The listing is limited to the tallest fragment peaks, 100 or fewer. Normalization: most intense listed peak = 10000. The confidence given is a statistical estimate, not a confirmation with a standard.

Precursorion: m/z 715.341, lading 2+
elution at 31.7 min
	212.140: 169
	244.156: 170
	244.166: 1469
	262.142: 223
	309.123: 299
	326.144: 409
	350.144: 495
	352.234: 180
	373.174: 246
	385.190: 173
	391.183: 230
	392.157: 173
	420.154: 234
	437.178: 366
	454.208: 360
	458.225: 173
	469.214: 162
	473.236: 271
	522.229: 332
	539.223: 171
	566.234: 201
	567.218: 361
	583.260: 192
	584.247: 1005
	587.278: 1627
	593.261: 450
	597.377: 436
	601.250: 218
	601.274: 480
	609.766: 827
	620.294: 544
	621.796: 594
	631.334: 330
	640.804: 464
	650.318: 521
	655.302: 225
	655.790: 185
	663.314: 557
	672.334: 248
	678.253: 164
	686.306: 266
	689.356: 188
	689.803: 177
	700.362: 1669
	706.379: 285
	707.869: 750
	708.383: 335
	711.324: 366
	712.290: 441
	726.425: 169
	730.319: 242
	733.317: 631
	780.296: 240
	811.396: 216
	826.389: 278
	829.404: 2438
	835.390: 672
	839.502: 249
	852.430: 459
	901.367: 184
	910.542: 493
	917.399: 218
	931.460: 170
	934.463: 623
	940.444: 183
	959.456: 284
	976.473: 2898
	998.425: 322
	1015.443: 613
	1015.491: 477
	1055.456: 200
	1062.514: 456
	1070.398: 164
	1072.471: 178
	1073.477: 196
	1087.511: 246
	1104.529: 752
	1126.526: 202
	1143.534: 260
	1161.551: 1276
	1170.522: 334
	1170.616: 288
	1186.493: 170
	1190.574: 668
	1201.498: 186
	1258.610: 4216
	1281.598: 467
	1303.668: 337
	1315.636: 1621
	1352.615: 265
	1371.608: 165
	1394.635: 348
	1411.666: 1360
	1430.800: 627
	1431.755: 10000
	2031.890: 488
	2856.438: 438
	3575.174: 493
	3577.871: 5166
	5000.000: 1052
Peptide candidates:
  NGPGQFEINNDPK (0.99)
Modifications: none
Share of listed intensity explained: 35%
Cleavages seen: 10 of 12
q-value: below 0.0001
Protein match: Uncharacterized protein (IZO911_LOCUS30677, A0A819JPR4)
Residues: 48-60
Neutral mass: 1428.667 Da
Order not shown by the fragments: N10-D11, P12-K13
Labelled peaks: 1258.610 [y11] | 976.473 [y8] | 829.404 [y7] | 700.362 [y6] | 587.278 [y5] | 1315.636 [y12] | 244.166 [y2] | 1161.551 [y10] | 584.247 [b6-NH3] | 1104.529 [y9] | 601.274 [b6] | 326.144 [b4] | 437.178 [b5-NH3] | 454.208 [b5] | 309.123 [b4-NH3] | 959.456 [y8-NH3] | 473.236 [y4] | 1143.534 [y10-H2O] | 672.334 [internal PGQFEI] | 1087.511 [y9-NH3] | 730.319 [b7] | 811.396 [y7-H2O] | 583.260 [b6-H2O]

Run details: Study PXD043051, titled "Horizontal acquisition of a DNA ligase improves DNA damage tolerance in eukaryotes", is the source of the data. The sample analysed here came from Adineta vaga. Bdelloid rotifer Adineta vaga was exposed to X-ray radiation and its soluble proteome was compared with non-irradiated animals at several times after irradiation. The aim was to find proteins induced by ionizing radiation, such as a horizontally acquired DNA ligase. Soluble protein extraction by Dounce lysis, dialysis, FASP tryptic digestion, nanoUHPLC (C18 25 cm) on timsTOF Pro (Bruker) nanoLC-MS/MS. Recorded for this sample: material: whole animal soluble protein extract. Enzymatic digestion was performed using trypsin. Mass spectrometer used: timsTOF Pro.